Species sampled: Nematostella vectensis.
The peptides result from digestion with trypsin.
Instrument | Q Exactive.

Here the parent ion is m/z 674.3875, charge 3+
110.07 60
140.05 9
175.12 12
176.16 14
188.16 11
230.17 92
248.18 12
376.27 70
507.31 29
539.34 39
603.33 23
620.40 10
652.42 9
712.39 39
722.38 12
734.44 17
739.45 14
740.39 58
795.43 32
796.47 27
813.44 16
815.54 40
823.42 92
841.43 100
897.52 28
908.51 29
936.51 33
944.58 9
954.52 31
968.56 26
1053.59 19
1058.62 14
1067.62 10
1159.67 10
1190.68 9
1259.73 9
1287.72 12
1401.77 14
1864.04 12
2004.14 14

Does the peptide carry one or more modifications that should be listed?
Modified: yes (a TMT 6/10/11-plex tag on the N-terminus and a TMT 6/10/11-plex tag on K15).

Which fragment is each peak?
110.07 (imm(H)), 230.17 (tag ion), 376.27 (y1+), 539.34 (y2+), 603.33 (b4+), 652.42 (y3+), 712.39 (a5+), 722.38 (b5-H2O+), 739.45 (y4+), 740.39 (b5+), 796.47 (y5+), 813.44 (a6+), 823.42 (b6-H2O+), 841.43 (b6+), 897.52 (y6+), 936.51 (b7-H2O+), 954.52 (b7+), 968.56 (y7+), 1053.59 (b8+), 1067.62 (y8+)

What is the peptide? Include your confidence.
[+229.1629]-QTGSHTLVATGSLYK[+229.1629] (firm, 99%)

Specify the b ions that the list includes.
b4, b5, b6, b7 and b8.

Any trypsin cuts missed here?
Zero missed sites.

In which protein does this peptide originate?
Pre-rRNA-processing protein TSR1 homolog (NEMVEDRAFT_v1g170367, A7SGF5), residues 670 to 684.

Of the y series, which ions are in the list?
y1, y2, y3, y4, y5, y6, y7 and y8.